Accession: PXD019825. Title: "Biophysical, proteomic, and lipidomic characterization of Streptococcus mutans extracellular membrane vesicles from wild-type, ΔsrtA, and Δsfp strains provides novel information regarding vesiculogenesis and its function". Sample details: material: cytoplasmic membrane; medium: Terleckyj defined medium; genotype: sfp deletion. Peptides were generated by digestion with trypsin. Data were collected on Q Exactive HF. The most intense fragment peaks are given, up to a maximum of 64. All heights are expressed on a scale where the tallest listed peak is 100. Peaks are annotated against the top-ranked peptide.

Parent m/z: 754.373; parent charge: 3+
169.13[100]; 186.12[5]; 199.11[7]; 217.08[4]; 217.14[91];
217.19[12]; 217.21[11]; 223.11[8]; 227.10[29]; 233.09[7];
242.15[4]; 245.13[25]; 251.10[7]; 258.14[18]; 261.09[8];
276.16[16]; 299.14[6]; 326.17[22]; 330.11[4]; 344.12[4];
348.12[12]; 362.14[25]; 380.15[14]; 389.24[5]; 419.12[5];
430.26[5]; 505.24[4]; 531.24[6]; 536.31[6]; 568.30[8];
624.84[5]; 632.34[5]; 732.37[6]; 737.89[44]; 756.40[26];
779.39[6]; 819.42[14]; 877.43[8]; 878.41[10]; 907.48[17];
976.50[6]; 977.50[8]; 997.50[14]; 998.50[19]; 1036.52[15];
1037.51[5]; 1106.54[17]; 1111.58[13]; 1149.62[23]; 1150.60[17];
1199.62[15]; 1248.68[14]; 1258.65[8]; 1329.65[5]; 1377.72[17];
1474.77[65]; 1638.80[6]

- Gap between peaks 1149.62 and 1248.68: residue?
  gap=99.06; residue=valine (V); residue mass=99.07

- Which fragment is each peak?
    276.16 y2 +EK
  389.24 y3 +I
  536.31 y4 +F
  326.17 y5++ +D
  779.39 y6 +Q
  907.48 y7 +K
  1036.52 y8 +E
  1149.62 y9 +L
  1248.68 y10 +V
  624.84 y10++
  1377.72 y11 +E
  1474.77 y12 +P
  737.89 y12++
  819.42 y13++ +Y
  245.13 b2 +IM
  258.14 y2-H2O
  217.14 a2
  199.11 internal PE-CO
  217.08 internal ES
  223.11 internal SY-CO
  227.10 internal PE
  233.09 internal ME-CO
  251.10 internal SY
  261.09 internal ME
  330.11 internal MES-H2O
  348.12 internal MES
  362.14 internal ESY-H2O
  380.15 internal ESY
  568.30 internal PEVLE

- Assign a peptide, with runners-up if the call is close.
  {"IMESYYPEVLEKQDFIEK": "99%"}

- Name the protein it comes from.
  Alanine--tRNA ligase (alaS, Q8CWY0), residues 337 to 354.

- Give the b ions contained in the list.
  b2.

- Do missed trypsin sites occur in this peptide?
  Number missed: 1, directly after K12.